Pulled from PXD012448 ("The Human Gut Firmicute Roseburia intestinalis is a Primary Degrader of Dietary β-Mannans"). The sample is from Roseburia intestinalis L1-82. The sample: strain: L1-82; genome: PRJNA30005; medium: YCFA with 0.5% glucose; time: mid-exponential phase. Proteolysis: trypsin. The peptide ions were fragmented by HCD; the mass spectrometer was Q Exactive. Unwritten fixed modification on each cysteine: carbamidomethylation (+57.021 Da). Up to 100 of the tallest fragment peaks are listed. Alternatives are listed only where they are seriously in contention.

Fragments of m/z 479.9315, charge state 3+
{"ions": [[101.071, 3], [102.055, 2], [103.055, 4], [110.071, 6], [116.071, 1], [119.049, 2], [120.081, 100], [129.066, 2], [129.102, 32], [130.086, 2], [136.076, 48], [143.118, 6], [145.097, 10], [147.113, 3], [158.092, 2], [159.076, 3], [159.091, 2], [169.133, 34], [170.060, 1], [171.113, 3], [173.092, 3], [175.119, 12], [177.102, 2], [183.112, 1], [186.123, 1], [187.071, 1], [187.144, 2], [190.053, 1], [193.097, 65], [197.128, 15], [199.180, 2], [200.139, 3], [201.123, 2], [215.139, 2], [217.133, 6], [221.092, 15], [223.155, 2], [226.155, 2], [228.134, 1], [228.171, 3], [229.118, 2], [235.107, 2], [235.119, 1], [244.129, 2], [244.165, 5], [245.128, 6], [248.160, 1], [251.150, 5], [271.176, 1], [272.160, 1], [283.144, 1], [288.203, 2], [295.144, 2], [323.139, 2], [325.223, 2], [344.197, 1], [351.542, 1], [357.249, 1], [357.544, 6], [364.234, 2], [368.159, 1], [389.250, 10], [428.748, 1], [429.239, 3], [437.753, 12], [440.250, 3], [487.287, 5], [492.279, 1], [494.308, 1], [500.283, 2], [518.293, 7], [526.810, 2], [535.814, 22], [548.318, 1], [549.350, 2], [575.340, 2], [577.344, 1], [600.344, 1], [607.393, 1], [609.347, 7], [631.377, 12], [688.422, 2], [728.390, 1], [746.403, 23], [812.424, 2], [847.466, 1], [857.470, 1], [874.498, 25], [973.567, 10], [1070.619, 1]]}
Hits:
  GYFPVKDLETLR [99%]
Modified residues: none | Theoretical neutral mass: 1436.7664 Da | Precursor error: +4.4 ppm | Backbone bonds with an ion: 10 of 11 | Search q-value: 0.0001 | Protein's organism: Roseburia intestinalis | Neutral mass: 1436.773 Da | Order taken from the database: G1-Y2
Annotated peaks:
y1 +R: 175.119
y2 +L: 288.203
y3 +T: 389.250
y4 +E: 518.293
y5 +L: 631.377
y6 +D: 746.403
y7 +K: 874.498
y7^2+: 437.753
y8 +V: 973.567
y8^2+: 487.287
y9 +P: 1070.619
y9^2+: 535.814
y9^3+: 357.544
y10^2+ +F: 609.347
b2 +GY: 221.092
b3 +F: 368.159
y1-17: 158.092
y2-17: 271.176
y3-18^2+: 186.123
y4-18: 500.283
y6-18: 728.390
y7-17: 857.470
y7-18^2+: 428.748
y7-17^2+: 429.239
y9-18^2+: 526.810
y10-18^2+: 600.344
a2: 193.097
internal-PV-28: 169.133
internal-TL-28: 187.144
internal-PV: 197.128
internal-DL-28: 201.123
internal-TL: 215.139
internal-FP-28: 217.133
internal-VK: 228.171
internal-DL: 229.118
internal-KD: 244.129
internal-FP: 245.128
internal-PVK: 325.223
internal-FPV: 344.197
internal-PVKD: 440.250
imm. E: 102.055
imm. F: 120.081
imm. Y: 136.076